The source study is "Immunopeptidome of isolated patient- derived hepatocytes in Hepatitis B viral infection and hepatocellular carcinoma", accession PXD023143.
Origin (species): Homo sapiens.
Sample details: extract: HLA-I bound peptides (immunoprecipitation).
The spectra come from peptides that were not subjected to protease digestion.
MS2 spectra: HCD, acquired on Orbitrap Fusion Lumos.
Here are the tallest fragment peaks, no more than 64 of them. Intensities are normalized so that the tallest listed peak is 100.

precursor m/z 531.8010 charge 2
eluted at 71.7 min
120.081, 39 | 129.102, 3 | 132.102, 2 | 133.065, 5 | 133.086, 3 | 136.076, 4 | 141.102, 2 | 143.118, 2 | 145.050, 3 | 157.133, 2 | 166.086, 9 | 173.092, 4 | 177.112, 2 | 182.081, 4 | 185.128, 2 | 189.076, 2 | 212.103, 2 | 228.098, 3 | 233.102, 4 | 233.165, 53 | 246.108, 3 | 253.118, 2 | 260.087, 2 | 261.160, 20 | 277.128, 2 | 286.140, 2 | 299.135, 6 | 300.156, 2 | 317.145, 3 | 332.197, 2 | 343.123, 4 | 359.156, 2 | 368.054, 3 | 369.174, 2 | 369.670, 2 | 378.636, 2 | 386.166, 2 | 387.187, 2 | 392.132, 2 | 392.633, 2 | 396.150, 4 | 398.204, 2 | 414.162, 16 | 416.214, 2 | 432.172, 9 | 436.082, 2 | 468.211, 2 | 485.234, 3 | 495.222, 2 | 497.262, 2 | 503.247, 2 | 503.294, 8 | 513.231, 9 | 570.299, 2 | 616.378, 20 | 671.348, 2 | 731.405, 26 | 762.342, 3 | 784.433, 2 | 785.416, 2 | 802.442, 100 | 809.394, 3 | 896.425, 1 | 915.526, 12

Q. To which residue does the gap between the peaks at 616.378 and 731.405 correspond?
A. The difference is 115.027, which corresponds to aspartate (D), residue mass 115.027.

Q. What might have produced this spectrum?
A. FLADLNRTL
Confidence: secure

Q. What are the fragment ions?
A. immonium F 120.081; y1 132.102; internal-LA-CO 157.133; internal-LA 185.128; a2 233.165; b2 261.160; internal-LAD 300.156; b3 332.197; y4 503.294; y5 616.378; y6 731.405; y7-H2O 784.433; y7-NH3 785.416; y7 802.442; y8 915.526

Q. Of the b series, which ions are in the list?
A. b2 and b3.